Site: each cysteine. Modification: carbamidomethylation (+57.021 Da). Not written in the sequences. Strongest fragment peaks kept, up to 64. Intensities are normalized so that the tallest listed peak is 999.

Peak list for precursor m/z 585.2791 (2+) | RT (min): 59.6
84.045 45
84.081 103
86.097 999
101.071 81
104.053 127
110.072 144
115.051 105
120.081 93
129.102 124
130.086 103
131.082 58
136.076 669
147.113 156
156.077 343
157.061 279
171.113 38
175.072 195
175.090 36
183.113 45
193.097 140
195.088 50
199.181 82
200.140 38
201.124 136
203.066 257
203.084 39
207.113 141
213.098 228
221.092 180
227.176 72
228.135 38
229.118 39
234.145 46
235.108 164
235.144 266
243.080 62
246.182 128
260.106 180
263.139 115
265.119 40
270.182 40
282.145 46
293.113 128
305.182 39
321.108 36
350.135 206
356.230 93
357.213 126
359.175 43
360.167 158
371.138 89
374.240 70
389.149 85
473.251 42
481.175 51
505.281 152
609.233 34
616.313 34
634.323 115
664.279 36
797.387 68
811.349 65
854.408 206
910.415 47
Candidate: SDLGYEMQVK (confident, 99%)
Modifications: none
Elemental formula: C50H80N12O18S
Theoretical neutral mass: 1168.5434 Da
Mass error: +0.2 ppm
Bonds covered: 8 of 9
Protein: Asparagine--tRNA ligase (asnS, P67571)
Position in protein: 81-90
Taxon: Staphylococcus aureus
Neutral mass: 1168.544 Da
Order taken from the database: S1-D2
Peak identities:
imm. E-H2O: 84.05
imm. K-NH3: 84.08
imm. L/I: 86.10
imm. Q: 101.07
imm. M: 104.05
y1-H2O: 129.10
y1-NH3: 130.09
imm. Y: 136.08
y1: 147.11
int(LG): 171.11
a2: 175.07
int(GY-CO): 193.10
int(QV-CO): 200.14
int(DL-CO): 201.12
b2: 203.07
int(GY): 221.09
int(QV): 228.14
int(DL): 229.12
y2: 246.18
int(MQ): 260.11
int(YE-CO): 265.12
int(YE): 293.11
int(GYE): 350.14
y3-H2O: 356.23
y3-NH3: 357.21
int(MQV): 359.18
int(EMQ-H2O): 371.14
y3: 374.24
int(EMQ): 389.15
int(GYEM): 481.18
y4: 505.28
y5-H2O: 616.31
y5: 634.32
y6: 797.39
y7: 854.41

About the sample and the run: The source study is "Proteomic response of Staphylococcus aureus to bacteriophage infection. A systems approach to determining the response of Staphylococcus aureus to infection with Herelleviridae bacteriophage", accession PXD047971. The origin of the sample is Staphylococcus aureus. The study asks how a phage-resistant clinical Staphylococcus aureus strain of sequence type 239 responds to infection with a Herelleviridae phage. Exponential cultures were either infected with phage vB_SauM-515A1 at MOI 10 or left uninfected for 30 min, in three biological replicates, and analysed by proteomics alongside transcriptomics. Cells were lysed with lysostaphin and deoxycholate, reduced with TCEP, alkylated with chloroacetamide, precipitated with chloroform-methanol, digested with trypsin and desalted on C18. Analysis was by nanoLC reversed-phase C18 on a Q Exactive HF-X with nano-ESI. Sample details: strain: SA191REV (sequence type 239); material: cells; medium: LB. Digestion protease: trypsin.